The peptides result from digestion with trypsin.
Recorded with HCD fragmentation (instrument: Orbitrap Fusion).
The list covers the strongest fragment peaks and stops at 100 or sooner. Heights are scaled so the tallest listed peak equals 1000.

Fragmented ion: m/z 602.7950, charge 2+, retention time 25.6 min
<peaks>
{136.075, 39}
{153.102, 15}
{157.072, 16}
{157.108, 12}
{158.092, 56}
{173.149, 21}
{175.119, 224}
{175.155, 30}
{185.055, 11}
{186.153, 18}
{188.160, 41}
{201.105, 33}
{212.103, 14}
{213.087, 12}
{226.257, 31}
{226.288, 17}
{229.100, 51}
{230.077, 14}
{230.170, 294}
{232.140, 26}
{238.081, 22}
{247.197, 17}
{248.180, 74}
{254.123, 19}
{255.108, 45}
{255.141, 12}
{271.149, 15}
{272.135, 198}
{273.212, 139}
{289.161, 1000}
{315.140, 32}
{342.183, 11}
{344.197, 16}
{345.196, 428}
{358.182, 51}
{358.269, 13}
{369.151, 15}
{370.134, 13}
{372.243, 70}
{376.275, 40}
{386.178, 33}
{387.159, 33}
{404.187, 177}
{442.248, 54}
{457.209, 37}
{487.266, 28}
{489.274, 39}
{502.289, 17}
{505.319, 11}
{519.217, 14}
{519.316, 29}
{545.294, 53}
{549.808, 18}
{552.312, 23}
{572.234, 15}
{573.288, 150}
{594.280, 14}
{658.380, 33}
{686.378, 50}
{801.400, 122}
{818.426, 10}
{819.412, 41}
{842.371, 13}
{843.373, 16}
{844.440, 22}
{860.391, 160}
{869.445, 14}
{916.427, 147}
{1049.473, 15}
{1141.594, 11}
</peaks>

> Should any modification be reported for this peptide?
Yes, list a TMT 6/10/11-plex tag on the N-terminus and deamidation on N6.

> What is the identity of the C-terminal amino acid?
R (arginine).

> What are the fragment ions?
175.12 y1 +R, 289.16 y2 +N, 404.19 y3 +N(deam), 519.22 y4 +D, 860.39 y7 +PMI, 345.20 b1 +(tmt)-D, 442.25 b2 +P, 573.29 b3 +M, 686.38 b4 +I, 801.40 b5 +D, 916.43 b6 +N(deam), 157.11 y1-H2O, 158.09 y1-NH3, 271.15 y2-H2O, 272.14 y2-NH3, 386.18 y3-H2O, 387.16 y3-NH3, 545.29 a3, 658.38 a4, 594.28 parent-NH3^2, 201.11 int PM-CO, 229.10 int PM, 230.08 int N(deam)N, 342.18 int PMI, 457.21 int PMID, 572.23 int PMIDN(deam), 230.17 whole tag

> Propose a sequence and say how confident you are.
(tmt)-DPMIDN(deam)NR (0.99)

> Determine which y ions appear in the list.
y1, y2, y3, y4 and y7.

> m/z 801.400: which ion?
m/z 801.400, ion b5, the first 5 residues (DPMID), charge 1+.